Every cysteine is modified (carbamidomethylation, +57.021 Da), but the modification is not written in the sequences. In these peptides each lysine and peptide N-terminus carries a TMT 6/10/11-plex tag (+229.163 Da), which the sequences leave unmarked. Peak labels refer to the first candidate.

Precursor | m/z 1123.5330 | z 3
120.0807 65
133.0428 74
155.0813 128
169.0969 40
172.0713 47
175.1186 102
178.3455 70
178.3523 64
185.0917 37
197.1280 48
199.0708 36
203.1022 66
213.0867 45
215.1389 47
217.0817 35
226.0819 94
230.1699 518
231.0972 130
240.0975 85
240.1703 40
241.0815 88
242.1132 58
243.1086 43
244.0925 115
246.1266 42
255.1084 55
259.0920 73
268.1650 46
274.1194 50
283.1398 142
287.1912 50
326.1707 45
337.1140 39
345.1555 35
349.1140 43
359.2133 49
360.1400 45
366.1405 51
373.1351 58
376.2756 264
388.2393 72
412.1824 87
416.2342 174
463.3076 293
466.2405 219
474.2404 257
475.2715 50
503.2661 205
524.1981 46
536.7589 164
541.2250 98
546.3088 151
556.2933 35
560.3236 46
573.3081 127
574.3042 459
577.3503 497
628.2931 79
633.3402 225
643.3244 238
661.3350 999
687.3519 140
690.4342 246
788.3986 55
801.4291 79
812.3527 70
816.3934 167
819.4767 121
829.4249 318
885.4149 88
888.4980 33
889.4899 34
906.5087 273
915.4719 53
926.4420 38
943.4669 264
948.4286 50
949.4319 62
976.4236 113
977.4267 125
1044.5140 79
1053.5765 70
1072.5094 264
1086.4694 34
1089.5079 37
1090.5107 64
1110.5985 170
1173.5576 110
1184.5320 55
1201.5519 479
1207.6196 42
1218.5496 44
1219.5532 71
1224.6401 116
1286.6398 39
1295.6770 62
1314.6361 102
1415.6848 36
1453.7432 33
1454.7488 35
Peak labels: 120.0807 -> imm. F | 169.0969 -> internal PA | 172.0713 -> internal NG | 185.0917 -> internal SP | 197.1280 -> internal IT-18 | 199.0708 -> internal ES-18 | 203.1022 -> internal TE-28 | 213.0867 -> internal TE-18 | 215.1389 -> internal IT | 217.0817 -> internal ES | 226.0819 -> internal NE-18 | 230.1699 -> tag ion | 231.0972 -> internal TE | 241.0815 -> internal EE-18 | 243.1086 -> internal QN | 244.0925 -> internal NE | 259.0920 -> internal EE | 283.1398 -> internal PAN | 287.1912 -> b1 | 360.1400 -> internal TEE | 373.1351 -> internal NEE | 376.2756 -> y1 | 388.2393 -> a2 | 412.1824 -> internal PANE | 416.2342 -> b2 | 463.3076 -> y2 | 475.2715 -> a3 | 503.2661 -> b3 | 541.2250 -> internal PANEE | 546.3088 -> a4 | 556.2933 -> b4-18 | 560.3236 -> y3-17 | 574.3042 -> b4 | 577.3503 -> y3 | 633.3402 -> a5 | 643.3244 -> b5-18 | 661.3350 -> b5 | 690.4342 -> y4 | 801.4291 -> a7 | 819.4767 -> y5 | 829.4249 -> b7 | 888.4980 -> y6-18 | 889.4899 -> y6-17 | 906.5087 -> y6 | 915.4719 -> a8 | 926.4420 -> b8-17 | 943.4669 -> b8 | 1044.5140 -> a9 | 1053.5765 -> y7 | 1072.5094 -> b9 | 1110.5985 -> y8 | 1173.5576 -> a10 | 1184.5320 -> b10-17 | 1201.5519 -> b10 | 1207.6196 -> y9-17 | 1224.6401 -> y9 | 1286.6398 -> a11 | 1295.6770 -> y10 | 1314.6361 -> b11 | 1415.6848 -> b12 | 1453.7432 -> y12 | 1454.7488 -> y12 isotope
Proposed peptide: GESASPANEEITEEQNGTANGFSEINSK
Confidence: 0.90
Alternative assignments: none
Mods: only the fixed ones
Cleavages seen: 22 of 27
Protein's organism: Homo sapiens
Measured neutral mass: 3367.577 Da

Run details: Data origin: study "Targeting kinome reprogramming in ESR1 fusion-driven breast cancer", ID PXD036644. Organisms in this study: Homo sapiens and Mus musculus. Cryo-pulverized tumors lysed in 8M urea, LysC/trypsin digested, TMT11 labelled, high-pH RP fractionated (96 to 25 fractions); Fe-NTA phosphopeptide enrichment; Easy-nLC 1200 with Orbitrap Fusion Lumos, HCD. Sample conditions: material: patient-derived xenograft tumor; clinical group: ER-positive breast cancer; fraction: 05. The enzyme used for digestion was trypsin. Fragmentation mode: HCD.